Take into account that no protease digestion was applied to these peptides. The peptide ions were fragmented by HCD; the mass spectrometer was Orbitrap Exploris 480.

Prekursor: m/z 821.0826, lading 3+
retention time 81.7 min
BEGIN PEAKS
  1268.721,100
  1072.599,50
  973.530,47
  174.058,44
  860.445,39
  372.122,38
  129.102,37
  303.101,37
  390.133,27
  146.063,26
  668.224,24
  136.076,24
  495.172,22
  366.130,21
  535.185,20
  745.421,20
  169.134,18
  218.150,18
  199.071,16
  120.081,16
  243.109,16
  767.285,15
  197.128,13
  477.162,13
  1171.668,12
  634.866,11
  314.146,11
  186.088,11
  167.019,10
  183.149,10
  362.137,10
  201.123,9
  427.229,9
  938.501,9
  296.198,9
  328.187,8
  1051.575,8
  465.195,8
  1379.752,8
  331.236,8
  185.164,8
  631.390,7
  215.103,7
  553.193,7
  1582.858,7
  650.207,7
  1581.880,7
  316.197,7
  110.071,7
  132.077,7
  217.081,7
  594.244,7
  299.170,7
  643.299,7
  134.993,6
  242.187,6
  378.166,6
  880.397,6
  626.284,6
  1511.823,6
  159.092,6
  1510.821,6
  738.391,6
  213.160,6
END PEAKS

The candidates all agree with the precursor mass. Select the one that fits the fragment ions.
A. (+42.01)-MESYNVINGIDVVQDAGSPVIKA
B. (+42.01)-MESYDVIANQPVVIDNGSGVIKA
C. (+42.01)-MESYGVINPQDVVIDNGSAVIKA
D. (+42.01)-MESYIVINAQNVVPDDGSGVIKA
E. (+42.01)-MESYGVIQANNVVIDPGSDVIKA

Choice B, (+42.01)-MESYDVIANQPVVIDNGSGVIKA.

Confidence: confident, 99%
Peak labels: 136.076 Imm-Y, 146.063 a1, 169.134 internal PV-CO, 174.058 b1, 185.164 internal VI-CO, 186.088 internal AN, 197.128 internal PV, 199.071 internal ES-H2O, 201.123 y2-NH3, 213.160 internal VI, 215.103 internal DV, 217.081 internal ES, 218.150 y2, 242.187 internal IK, 243.109 internal NQ, 296.198 internal PVV, 299.170 internal IAN, 303.101 b2, 314.146 internal ANQ, 328.187 internal DVI, 331.236 y3, 362.137 a3, 366.130 internal SYD, 372.122 b3-H2O, 378.166 internal YDV, 390.133 b3, 427.229 internal IANQ, 465.195 internal SYDV, 495.172 internal ESYD, 535.185 b4-H2O, 553.193 b4, 634.866 y13^2, 650.207 b5-H2O, 668.224 b5, 745.421 y8, 767.285 b6, 860.445 y9, 973.530 y10, 1072.599 y11, 1171.668 y12, 1268.721 y13, 1379.752 y14-NH3, 1510.821 y15, 1511.823 y15 iso1